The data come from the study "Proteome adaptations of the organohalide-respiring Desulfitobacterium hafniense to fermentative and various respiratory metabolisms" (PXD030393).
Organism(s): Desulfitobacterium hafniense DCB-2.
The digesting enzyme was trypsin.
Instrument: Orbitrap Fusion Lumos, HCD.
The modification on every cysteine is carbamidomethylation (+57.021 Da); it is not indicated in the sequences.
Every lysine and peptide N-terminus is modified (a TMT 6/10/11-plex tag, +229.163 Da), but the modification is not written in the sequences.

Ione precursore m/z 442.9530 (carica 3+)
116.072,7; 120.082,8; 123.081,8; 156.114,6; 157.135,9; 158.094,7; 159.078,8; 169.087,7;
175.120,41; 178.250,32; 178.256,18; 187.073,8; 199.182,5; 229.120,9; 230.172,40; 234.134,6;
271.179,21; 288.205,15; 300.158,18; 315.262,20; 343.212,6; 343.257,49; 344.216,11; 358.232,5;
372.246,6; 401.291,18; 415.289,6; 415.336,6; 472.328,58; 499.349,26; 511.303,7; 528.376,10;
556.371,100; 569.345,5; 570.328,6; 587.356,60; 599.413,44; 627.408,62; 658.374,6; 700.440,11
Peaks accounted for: 175.12 y1, 288.21 y2, 401.29 y3, 472.33 y4, 587.36 y5, 700.44 y6, 343.26 b1, 499.35 b3, 556.37 b4, 627.41 b5, 158.09 y1-NH3, 271.18 y2-NH3, 569.35 y5-H2O, 570.33 y5-NH3, 315.26 a1, 528.38 a4, 599.41 a5, 159.08 internal-DA-CO, 187.07 internal-DA, 229.12 internal-LD, 300.16 internal-ALD, 230.17 intact tag
Top hit: LVGGALDALLR, 99%
Elemental formula: C57[13C]4H108N15[15N]O16
Theoretical neutral mass: 1325.8234 Da
Cleavages seen: 9 of 10
Source protein: 6,7-dimethyl-8-ribityllumazine synthase (ribH, B8FXB6)
Location: 30-40
Protein's organism: Desulfitobacterium hafniense
Order not fixed by the main ion series: V2-G3